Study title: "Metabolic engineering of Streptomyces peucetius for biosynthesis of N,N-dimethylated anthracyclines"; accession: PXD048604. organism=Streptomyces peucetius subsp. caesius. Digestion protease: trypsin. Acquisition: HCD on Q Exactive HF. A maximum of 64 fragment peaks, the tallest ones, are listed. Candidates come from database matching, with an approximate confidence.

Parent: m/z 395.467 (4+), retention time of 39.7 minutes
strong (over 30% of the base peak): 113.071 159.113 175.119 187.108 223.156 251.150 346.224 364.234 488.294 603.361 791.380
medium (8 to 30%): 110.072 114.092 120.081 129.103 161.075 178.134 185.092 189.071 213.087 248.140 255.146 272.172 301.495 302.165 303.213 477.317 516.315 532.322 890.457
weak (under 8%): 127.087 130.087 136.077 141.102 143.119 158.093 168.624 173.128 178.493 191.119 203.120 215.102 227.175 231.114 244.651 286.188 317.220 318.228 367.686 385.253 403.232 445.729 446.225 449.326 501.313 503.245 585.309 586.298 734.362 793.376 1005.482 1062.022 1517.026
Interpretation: HLIIPDVGMDGQKR - high
Modifications: none; Elemental formula: C68H115N21O20S; Calculated monoisotopic mass: 1577.8348 Da; Share of listed intensity explained: 58%; Cleavages seen: 11 of 13; From protein: Adenylyltransferase/sulfurtransferase MoeZ (moeZ, A0ABY6IB72); Position in protein: 24-37; Taxon: Streptomyces peucetius
Marked peaks: immonium H at 110.072, y(1)-NH3 at 158.093, GM-CO internal at 161.075, y(1) at 175.119, PD-CO internal at 185.092, DV-CO internal at 187.108, GM internal at 189.071, PD internal at 213.087, DV internal at 215.102, a(2) at 223.156, LI internal at 227.175, y(4)(2+) at 244.651, b(2) at 251.150, y(2)-NH3 at 286.188, y(5)(2+) at 302.165, y(2) at 303.213, b(3)-H2O at 346.224, b(3) at 364.234, y(6)(2+) at 367.686, y(8)(2+) at 445.729, a(4) at 449.326, b(4) at 477.317, y(4) at 488.294, y(9)(2+) at 503.245, y(5)-H2O at 585.309, y(5)-NH3 at 586.298, y(6) at 734.362, y(7) at 791.380, y(8) at 890.457, y(9) at 1005.482